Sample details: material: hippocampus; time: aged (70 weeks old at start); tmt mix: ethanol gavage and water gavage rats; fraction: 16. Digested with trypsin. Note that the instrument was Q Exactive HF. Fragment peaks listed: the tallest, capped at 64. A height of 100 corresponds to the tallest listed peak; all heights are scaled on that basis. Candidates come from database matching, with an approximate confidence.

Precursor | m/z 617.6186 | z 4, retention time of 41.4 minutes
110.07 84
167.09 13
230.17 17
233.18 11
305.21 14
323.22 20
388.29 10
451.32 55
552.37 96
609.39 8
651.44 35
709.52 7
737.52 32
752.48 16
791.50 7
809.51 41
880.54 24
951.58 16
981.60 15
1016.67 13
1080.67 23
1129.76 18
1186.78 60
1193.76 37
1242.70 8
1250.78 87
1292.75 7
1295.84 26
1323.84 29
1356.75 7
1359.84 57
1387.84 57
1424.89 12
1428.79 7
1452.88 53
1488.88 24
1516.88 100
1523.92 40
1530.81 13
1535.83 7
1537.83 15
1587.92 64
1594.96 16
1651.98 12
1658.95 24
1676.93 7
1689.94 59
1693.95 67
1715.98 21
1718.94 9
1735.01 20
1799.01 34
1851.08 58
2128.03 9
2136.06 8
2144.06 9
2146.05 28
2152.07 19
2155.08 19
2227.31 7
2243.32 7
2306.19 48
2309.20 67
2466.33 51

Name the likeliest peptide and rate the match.
1. (+304.21)-K(+304.21)PM(+15.99)VLGHEAAGTVTK(+304.21) (0.99)

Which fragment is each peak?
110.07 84 imm H
167.09 13 unknown
230.17 17 unknown
233.18 11 unknown
305.21 14 intact tag
323.22 20 unknown
388.29 10 unknown
451.32 55 y1
552.37 96 y2
609.39 8 unknown
651.44 35 y3
709.52 7 a1
737.52 32 b1
752.48 16 y4
791.50 7 y5-H2O
809.51 41 y5
880.54 24 y6
951.58 16 y7
981.60 15 b3
1016.67 13 b4-CH4SO
1080.67 23 b4
1129.76 18 b5-CH4SO
1186.78 60 b6-CH4SO
1193.76 37 b5
1242.70 8 unknown
1250.78 87 b6
1292.75 7 unknown
1295.84 26 unknown
1323.84 29 b7-CH4SO
1356.75 7 unknown
1359.84 57 a7
1387.84 57 b7
1424.89 12 unknown
1428.79 7 unknown
1452.88 53 b8-CH4SO
1488.88 24 a8
1516.88 100 b8
1523.92 40 b9-CH4SO
1530.81 13 unknown
1535.83 7 unknown
1537.83 15 unknown
1587.92 64 b9
1594.96 16 b10-CH4SO
1651.98 12 b11-CH4SO
1658.95 24 b10
1676.93 7 unknown
1689.94 59 unknown
1693.95 67 unknown
1715.98 21 b11
1718.94 9 unknown
1735.01 20 unknown
1799.01 34 b12-H2O
1851.08 58 unknown
2128.03 9 unknown
2136.06 8 unknown
2144.06 9 unknown
2146.05 28 unknown
2152.07 19 unknown
2155.08 19 unknown
2227.31 7 unknown
2243.32 7 unknown
2306.19 48 unknown
2309.20 67 unknown
2466.33 51 unknown

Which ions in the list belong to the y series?
y1, y2, y3, y4, y5, y6 and y7.

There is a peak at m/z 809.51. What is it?
It is y5 at m/z 809.51: the last 5 residues (GTVTK), charge 1+.

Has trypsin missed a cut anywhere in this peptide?
None.

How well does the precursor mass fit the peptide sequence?
Theoretical m/z = 617.6185, thus error = +0.1 ppm.